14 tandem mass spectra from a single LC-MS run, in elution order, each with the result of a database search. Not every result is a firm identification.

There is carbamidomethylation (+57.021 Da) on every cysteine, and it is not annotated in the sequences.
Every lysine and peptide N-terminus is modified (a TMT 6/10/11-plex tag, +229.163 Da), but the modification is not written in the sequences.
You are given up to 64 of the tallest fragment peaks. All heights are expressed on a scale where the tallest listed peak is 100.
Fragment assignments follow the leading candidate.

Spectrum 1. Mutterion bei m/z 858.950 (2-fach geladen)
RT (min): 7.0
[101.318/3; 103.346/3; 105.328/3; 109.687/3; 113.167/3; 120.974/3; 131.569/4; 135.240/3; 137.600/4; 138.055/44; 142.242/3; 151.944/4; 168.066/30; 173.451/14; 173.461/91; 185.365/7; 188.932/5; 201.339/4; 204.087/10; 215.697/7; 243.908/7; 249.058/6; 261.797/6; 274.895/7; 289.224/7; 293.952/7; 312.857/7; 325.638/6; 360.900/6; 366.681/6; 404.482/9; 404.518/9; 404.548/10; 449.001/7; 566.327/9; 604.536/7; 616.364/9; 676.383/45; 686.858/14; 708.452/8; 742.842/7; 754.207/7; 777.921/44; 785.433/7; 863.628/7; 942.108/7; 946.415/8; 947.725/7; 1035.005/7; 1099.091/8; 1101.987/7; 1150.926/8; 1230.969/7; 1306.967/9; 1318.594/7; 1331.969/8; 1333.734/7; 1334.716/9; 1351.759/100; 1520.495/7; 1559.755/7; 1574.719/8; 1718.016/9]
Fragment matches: no ion series assigned
Sequence: unassigned

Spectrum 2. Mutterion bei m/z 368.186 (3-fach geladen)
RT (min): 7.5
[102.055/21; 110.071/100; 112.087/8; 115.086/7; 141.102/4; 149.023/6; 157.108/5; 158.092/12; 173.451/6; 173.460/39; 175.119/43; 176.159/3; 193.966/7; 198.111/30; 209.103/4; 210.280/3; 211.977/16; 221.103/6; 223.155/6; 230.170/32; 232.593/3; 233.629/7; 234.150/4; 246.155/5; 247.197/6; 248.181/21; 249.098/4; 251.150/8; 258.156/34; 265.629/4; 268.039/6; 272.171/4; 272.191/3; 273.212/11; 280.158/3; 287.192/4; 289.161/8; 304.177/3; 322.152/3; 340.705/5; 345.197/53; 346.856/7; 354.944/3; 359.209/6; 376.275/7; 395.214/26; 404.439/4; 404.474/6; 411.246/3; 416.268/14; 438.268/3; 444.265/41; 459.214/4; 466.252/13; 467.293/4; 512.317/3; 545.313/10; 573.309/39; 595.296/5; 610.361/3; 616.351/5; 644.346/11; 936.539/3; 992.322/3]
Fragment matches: {"immonium H": 110.07, "b1": 345.20, "y1": 175.12, "b2": 444.27, "b3": 573.31, "y2-CH4SO": 258.16, "whole tag": 230.17, "y3-CH4SO": 395.21, "immonium E": 102.06, "a2": 416.27, "y4-CH4SO": 466.25, "y1-NH3": 158.09, "b4": 644.35, "a3": 545.31, "immonium R-NH3": 112.09, "prec-CH4SO(3+)": 346.86, "y4-CH4SO(2+)": 233.63, "y5-CH4SO": 595.30, "a4": 616.35, "y1-H2O": 157.11, "internal-AH": 209.10, "y4(2+)": 265.63, "y3": 459.21, "y2": 322.15}
Sequence: DVEAHM(ox)R (prob. 0.90)

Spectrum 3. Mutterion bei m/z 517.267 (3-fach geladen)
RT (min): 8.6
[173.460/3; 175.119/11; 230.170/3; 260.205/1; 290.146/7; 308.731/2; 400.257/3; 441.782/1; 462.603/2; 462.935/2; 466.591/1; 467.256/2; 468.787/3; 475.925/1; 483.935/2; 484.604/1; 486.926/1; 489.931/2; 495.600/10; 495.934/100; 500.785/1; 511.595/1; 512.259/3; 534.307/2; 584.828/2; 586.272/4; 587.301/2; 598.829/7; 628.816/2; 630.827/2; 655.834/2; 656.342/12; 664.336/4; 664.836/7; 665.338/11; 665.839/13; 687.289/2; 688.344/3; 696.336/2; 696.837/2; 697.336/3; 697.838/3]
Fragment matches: {"prec-CH4SO(3+)": 495.93, "y1": 175.12, "y2": 290.15, "whole tag": 230.17, "b7(2+)": 688.34, "y5": 687.29, "y7(2+)": 587.30, "b6(2+)": 630.83, "b4(2+)": 500.79, "prec-NH3(3+)": 511.60}
Sequence: M(ox)KEHMEDR (prob. 0.90)

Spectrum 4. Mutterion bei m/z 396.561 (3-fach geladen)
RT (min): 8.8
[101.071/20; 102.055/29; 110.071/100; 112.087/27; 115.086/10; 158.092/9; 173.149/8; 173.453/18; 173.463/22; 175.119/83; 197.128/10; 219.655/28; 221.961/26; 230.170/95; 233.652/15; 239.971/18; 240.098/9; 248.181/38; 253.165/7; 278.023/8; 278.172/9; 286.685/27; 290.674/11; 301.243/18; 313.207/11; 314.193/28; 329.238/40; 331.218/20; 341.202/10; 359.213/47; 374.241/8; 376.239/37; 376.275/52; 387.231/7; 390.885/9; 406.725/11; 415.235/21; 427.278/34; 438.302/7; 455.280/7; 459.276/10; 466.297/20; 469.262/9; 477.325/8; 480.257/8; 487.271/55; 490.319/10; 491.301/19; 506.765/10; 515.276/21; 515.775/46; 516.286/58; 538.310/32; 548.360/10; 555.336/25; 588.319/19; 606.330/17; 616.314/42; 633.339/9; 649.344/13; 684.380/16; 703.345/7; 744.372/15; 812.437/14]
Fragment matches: {"whole tag": 230.17, "y1": 175.12, "b2": 487.27, "b1": 359.21, "b3": 616.31, "y3-NH3": 427.28, "immonium E": 102.06, "y2-NH3": 314.19, "y4(2+)": 286.69, "immonium R-NH3": 112.09, "y4-NH3": 555.34, "y6(2+)": 415.24, "y2": 331.22, "immonium Q": 101.07, "a3": 588.32, "y5-NH3": 684.38, "b4": 744.37, "y6-NH3": 812.44, "y2-H2O": 313.21, "y6-NH3(2+)": 406.73, "a2": 459.28, "b2-H2O": 469.26, "y1-NH3": 158.09, "prec-NH3(3+)": 390.89, "y4-NH3(2+)": 278.17}
Sequence: EQEQLRR (prob. 0.95)

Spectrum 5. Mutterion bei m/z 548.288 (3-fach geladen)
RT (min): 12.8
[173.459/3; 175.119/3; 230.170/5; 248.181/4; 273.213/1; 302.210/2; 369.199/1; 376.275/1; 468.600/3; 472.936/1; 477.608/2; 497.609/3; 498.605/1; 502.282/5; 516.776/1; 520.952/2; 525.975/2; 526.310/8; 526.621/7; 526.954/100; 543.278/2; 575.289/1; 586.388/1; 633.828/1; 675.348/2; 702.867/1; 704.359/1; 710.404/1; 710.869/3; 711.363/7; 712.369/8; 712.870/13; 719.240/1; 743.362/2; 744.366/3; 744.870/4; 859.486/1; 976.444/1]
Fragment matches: {"prec-CH4SO(3+)": 526.95, "whole tag": 230.17, "y1": 175.12, "y3(2+)": 302.21, "b3-CH4SO": 575.29, "y9(2+)": 633.83, "b7-CH4SO": 976.44, "y3-NH3": 586.39, "y6-NH3": 859.49}
Sequence: M(ox)MMQSGEAKR (prob. 0.75); alternatively MM(ox)MQSGEAKR (prob. 0.10); alternatively MMM(ox)QSGEAKR (prob. 0.05)

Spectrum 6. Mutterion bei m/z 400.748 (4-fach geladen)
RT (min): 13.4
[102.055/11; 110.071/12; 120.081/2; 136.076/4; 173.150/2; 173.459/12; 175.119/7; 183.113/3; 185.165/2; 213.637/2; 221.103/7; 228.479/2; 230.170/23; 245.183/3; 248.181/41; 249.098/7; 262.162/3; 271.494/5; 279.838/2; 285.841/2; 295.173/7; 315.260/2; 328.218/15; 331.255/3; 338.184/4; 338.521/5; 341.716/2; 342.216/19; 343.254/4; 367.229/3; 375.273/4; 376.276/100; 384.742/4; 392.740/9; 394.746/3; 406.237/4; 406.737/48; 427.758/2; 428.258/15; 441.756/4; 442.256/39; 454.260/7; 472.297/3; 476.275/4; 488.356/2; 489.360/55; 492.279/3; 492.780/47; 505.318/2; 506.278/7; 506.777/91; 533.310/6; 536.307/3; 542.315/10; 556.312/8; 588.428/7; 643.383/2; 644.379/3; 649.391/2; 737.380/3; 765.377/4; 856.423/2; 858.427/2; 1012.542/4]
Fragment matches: no ion series assigned
Sequence: no reliable match

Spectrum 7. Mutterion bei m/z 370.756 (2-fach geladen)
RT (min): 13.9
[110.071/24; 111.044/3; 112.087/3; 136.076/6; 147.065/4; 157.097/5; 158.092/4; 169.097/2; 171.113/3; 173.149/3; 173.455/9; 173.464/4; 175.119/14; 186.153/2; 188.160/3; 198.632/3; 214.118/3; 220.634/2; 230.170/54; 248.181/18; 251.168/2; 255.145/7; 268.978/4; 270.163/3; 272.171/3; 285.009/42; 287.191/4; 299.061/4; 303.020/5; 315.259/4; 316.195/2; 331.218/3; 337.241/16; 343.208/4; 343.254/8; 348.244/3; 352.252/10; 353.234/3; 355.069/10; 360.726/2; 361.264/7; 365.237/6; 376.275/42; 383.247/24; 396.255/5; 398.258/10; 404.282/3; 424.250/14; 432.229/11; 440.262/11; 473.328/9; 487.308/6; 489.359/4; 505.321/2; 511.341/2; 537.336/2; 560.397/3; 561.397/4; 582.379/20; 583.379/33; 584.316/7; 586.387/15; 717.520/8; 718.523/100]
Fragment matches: no ion series assigned
Sequence: unassigned

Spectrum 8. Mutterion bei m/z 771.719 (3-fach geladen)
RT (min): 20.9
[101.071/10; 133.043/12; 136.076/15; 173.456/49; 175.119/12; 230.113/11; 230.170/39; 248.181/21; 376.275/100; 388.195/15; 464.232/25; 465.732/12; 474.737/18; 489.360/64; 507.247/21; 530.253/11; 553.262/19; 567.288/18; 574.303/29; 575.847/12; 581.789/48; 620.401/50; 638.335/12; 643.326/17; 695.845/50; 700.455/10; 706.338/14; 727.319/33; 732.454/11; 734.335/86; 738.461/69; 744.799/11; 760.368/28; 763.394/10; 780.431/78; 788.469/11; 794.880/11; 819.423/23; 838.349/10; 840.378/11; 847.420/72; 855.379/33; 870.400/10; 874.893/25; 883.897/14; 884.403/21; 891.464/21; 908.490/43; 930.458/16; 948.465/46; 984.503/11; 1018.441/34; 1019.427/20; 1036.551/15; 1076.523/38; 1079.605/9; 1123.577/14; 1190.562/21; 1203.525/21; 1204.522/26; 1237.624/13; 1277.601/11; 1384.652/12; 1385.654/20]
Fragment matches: {"y1": 376.28, "b5": 734.34, "y4": 780.43, "b6": 847.42, "y2": 489.36, "y3": 620.40, "b7": 948.47, "y5": 908.49, "whole tag": 230.17, "b8": 1076.52, "b4": 574.30, "a6": 819.42, "y5-NH3": 891.46, "b9": 1190.56, "b7-H2O": 930.46, "y6": 1036.55, "y7": 1123.58, "a5": 706.34, "y8": 1237.62, "immonium C(cam)": 133.04, "internal-TQ": 230.11, "b10": 1277.60, "immonium Q": 101.07}
Sequence: GEGTCITQNSQQCMLK (prob. 0.99)

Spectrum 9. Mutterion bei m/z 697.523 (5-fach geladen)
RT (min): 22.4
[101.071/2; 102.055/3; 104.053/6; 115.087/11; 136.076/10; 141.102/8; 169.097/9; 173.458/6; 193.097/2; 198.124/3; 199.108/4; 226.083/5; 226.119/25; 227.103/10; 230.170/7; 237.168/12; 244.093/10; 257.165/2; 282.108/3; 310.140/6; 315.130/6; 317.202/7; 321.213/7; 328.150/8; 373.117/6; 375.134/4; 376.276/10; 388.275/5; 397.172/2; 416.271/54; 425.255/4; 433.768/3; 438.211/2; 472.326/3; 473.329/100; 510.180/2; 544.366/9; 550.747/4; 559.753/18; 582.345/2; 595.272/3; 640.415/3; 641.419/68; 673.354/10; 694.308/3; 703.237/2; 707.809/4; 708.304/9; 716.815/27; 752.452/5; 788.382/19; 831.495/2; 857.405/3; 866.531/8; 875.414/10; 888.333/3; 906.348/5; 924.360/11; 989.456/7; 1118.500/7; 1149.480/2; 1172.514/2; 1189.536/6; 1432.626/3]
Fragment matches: {"y2": 473.33, "y4": 641.42, "b2": 416.27, "internal-PQ": 226.12, "b5": 788.38, "y2(2+)": 237.17, "internal-NE": 244.09, "y1": 376.28, "immonium Y": 136.08, "internal-PE": 227.10, "b6": 875.41, "b4": 673.35, "y3": 544.37, "internal-PA": 169.10, "internal-PA-CO": 141.10, "internal-PET": 328.15, "y6": 866.53, "y4(2+)": 321.21, "whole tag": 230.17, "b7": 989.46, "b8": 1118.50, "b1": 317.20, "b9": 1189.54, "internal-PCD": 373.12, "internal-PET-H2O": 310.14, "internal-NEA": 315.13, "immonium M": 104.05, "a2": 388.28, "y5-NH3": 752.45, "internal-NE-H2O": 226.08, "internal-NEM": 375.13, "internal-PE-CO": 199.11, "y6-NH3(2+)": 425.26, "internal-PQ-CO": 198.12, "y6(2+)": 433.77, "b6-H2O": 857.41, "b11": 1432.63, "immonium E": 102.06, "immonium Q": 101.07, "internal-PCDSNE": 703.24, "b9-NH3": 1172.51}
Sequence: SVPCDSNEANEMMPETSSGYSDPQPAPK (prob. 0.99)

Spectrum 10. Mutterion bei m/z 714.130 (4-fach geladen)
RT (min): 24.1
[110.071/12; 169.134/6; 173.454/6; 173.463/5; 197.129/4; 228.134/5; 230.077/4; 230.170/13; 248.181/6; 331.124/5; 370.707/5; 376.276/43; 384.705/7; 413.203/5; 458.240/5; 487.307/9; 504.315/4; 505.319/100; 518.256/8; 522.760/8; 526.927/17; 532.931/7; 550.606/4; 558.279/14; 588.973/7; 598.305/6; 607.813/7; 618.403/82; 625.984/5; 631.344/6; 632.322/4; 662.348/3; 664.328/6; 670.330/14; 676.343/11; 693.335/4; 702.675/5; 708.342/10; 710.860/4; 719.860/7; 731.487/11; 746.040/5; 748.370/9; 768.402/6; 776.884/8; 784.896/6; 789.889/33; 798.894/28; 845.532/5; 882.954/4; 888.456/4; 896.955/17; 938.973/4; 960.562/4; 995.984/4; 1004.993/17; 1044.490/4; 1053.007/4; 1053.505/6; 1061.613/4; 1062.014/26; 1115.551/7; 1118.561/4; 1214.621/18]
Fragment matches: no ion series assigned
Sequence: none found

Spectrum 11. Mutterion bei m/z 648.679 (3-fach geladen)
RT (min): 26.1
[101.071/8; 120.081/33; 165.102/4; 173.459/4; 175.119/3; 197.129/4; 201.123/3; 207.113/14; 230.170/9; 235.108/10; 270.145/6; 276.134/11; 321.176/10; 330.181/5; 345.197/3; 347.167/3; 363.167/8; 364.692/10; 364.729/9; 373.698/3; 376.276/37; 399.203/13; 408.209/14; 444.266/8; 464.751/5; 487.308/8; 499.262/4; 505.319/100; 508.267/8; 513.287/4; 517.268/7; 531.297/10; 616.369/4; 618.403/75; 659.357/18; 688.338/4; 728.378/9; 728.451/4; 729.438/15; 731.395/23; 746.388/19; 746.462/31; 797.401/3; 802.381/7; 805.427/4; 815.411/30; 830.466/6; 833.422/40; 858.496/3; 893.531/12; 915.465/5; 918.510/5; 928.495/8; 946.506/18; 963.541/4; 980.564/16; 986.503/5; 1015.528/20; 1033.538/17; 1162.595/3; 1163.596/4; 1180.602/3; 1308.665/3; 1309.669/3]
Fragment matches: {"b5": 731.40, "whole tag": 230.17, "immonium Q": 101.07, "y7": 802.38, "b6": 830.47, "y9": 986.50, "y8": 915.47, "b4": 616.37, "y6": 688.34, "y1": 175.12, "y3": 347.17}
Sequence: VMGVDVQALNNQVGDR (prob. 0.90)

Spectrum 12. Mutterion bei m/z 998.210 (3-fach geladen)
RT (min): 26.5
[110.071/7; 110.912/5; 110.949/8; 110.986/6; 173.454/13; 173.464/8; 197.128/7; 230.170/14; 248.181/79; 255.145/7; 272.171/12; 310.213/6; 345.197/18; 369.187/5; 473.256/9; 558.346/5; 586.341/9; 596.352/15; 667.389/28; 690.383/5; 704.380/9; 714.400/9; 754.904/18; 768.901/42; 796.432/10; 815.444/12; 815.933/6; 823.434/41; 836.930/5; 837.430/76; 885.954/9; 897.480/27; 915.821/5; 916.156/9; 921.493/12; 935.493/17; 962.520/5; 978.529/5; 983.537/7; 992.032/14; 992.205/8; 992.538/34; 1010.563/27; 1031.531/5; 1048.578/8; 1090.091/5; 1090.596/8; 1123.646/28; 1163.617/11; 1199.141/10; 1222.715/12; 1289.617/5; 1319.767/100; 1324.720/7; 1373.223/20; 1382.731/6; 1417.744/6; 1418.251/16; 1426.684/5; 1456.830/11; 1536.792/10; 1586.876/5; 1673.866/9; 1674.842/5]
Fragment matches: no ion series assigned
Sequence: none found

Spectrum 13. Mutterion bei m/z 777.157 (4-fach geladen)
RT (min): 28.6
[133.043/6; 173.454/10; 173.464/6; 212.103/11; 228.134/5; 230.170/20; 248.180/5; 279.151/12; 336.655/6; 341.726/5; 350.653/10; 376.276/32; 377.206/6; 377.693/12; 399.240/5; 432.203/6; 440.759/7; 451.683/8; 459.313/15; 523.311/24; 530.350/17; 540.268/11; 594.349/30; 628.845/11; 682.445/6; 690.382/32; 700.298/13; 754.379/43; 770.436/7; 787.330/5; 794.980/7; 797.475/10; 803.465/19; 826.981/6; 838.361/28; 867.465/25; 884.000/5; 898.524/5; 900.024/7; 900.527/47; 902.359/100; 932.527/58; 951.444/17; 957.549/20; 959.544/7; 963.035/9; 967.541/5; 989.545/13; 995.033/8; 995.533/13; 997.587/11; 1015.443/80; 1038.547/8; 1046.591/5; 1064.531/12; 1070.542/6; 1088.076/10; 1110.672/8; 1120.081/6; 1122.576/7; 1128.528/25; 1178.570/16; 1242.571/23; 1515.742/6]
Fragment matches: {"b5": 902.36, "b6": 1015.44, "y12(2+)": 932.53, "y12-CH4SO(2+)": 900.53, "y4": 754.38, "y4-CH4SO": 690.38, "y1": 376.28, "y3": 594.35, "b5-CH4SO": 838.36, "y5": 867.47, "b7": 1128.53, "y2": 523.31, "b8": 1242.57, "y13-CH4SO(2+)": 957.55, "whole tag": 230.17, "y5-CH4SO": 803.47, "y3-CH4SO": 530.35, "b6-CH4SO": 951.44, "b8-CH4SO": 1178.57, "y2-CH4SO": 459.31, "y13(2+)": 989.55, "b3": 700.30, "b7-CH4SO": 1064.53, "y4(2+)": 377.69, "b2": 540.27, "internal-NP": 212.10, "internal-PNLKD": 797.48, "y9(2+)": 770.44, "y10-CH4SO(2+)": 794.98, "immonium C(cam)": 133.04, "b1": 377.21, "b14(2+)": 1070.54, "b15(2+)": 1120.08, "internal-PNLK": 682.45, "y10(2+)": 826.98, "y11(2+)": 884.00, "internal-PNLKDT": 898.52, "b4": 787.33, "internal-LN": 228.13}
Sequence: M(ox)YCSDLLNPNLKDTVICAM(ox)K (prob. 0.99)

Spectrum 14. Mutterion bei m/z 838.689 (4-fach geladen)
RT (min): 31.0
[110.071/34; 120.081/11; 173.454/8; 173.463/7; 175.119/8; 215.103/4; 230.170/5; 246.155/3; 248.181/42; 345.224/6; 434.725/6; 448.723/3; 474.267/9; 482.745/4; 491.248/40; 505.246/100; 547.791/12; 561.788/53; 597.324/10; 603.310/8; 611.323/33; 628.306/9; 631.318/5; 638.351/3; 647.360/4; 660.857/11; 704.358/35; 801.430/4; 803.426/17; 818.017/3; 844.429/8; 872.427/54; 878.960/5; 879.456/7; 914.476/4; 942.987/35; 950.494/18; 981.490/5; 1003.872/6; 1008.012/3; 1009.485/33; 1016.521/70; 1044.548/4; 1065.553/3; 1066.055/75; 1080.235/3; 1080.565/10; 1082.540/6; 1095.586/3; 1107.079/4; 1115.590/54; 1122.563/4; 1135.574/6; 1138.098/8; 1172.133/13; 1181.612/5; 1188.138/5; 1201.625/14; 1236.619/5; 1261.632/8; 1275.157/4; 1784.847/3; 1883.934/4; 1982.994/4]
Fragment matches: no ion series assigned
Sequence: unassigned

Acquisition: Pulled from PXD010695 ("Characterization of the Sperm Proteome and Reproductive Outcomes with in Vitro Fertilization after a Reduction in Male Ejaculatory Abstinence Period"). This one is from Homo sapiens. Protease for the digest: trypsin. Spectra were acquired by HCD fragmentation; the instrument was Orbitrap Fusion.